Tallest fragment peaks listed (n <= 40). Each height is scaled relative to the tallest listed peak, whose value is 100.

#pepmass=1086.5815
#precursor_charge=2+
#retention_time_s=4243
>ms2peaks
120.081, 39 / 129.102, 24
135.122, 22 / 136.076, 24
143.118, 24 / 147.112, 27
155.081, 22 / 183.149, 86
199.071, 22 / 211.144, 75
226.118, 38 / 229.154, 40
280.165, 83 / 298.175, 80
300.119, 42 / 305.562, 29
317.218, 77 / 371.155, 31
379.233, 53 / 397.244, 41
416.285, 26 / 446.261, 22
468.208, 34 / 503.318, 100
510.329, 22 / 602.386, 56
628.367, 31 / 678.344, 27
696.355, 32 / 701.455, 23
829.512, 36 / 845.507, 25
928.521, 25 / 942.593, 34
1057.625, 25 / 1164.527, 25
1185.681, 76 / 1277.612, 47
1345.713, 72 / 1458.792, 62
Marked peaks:
ion	m/z
y5	503.318
int(PL-CO)	183.149
int(PLS-H2O)	280.165
int(PLS)	298.175
y3	317.218
y12	1185.681
int(PL)	211.144
y13	1345.713
y14	1458.792
y6	602.386
b3-H2O	300.119
int(PLSV)	397.244
y8	829.512
y9	942.593
b7-H2O	696.355
y1	147.112
y4	416.285
y10	1057.625
y1-H2O	129.102
y7	701.455
int(PLSVL)	510.329
b2-H2O	199.071
Possible sequences:
#1 DTTPLSVLC[+57.0215]GADIQVVSVGIK (99%)
Chemical formula: C94H162N24O32S; Precursor mass error: -1.1 ppm; Bond coverage: 12 of 20; From protein: Collagen alpha-1(VI) chain (Col6a1, Q04857); Residues: 736-756; Observed mass: 2171.148 Da; Stretches of unproven order: D1-V7, G10-A11, G19-I20

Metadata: In terms of species, the sample is from Mus musculus. The sample: treatment: pulsed SILAC heavy lysine diet. Cleaved with trypsin. Ions fragmented via HCD.